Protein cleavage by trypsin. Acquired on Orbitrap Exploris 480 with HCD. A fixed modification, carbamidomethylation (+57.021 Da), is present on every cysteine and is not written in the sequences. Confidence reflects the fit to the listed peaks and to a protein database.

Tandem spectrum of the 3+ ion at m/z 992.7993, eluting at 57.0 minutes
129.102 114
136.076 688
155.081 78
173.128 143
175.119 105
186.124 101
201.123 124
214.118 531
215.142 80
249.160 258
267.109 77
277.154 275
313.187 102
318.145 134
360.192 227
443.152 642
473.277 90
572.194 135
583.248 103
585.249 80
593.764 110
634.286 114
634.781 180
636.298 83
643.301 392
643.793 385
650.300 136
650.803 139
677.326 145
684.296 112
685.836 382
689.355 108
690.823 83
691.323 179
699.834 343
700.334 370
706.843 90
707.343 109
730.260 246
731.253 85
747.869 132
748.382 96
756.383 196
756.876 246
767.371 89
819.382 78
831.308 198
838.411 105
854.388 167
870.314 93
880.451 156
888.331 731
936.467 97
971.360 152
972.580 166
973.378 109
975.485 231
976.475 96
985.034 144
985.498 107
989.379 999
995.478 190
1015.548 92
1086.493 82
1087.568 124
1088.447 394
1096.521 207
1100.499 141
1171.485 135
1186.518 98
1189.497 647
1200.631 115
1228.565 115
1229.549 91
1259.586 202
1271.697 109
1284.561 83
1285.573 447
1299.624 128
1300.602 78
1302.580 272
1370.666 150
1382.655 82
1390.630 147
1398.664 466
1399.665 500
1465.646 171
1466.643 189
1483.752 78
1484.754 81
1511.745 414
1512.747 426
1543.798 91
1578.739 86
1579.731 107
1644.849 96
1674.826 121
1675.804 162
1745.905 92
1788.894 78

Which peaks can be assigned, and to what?
- 136.076: imm Y
- 173.128: internal TV-CO
- 186.124: a2
- 201.123: internal TV
- 214.118: b2
- 249.160: internal LY-CO
- 267.109: internal EH
- 277.154: internal LY
- 313.187: b3
- 443.152: y4
- 572.194: y5
- 634.286: b12-H2O 2+
- 634.781: b12-NH3 2+
- 690.823: b13-H2O 2+
- 691.323: b13-NH3 2+
- 699.834: b13 2+
- 700.334: b7
- 730.260: y7
- 747.869: b14-NH3 2+
- 756.383: b14 2+
- 831.308: y8
- 838.411: b8-H2O
- 870.314: y9-H2O
- 888.331: y9
- 936.467: b17-NH3 2+
- 971.360: y10-H2O
- 985.498: b18-H2O 2+
- 989.379: y10
- 1088.447: y11
- 1100.499: b10
- 1171.485: y12-H2O
- 1189.497: y12
- 1228.565: b11
- 1284.561: y13-H2O
- 1285.573: b12
- 1302.580: y13
- 1370.666: a13
- 1398.664: b13
- 1399.665: b13 isotope
- 1465.646: y14
- 1466.643: y14 isotope
- 1483.752: a14
- 1484.754: a14 isotope
- 1511.745: b14
- 1512.747: b14 isotope
- 1578.739: y15
- 1579.731: y15 isotope

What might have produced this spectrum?
VNVNTGDREDQGILYLTVTGTSAEHGDD
Confidence in the match: 0.99
Other contenders: none close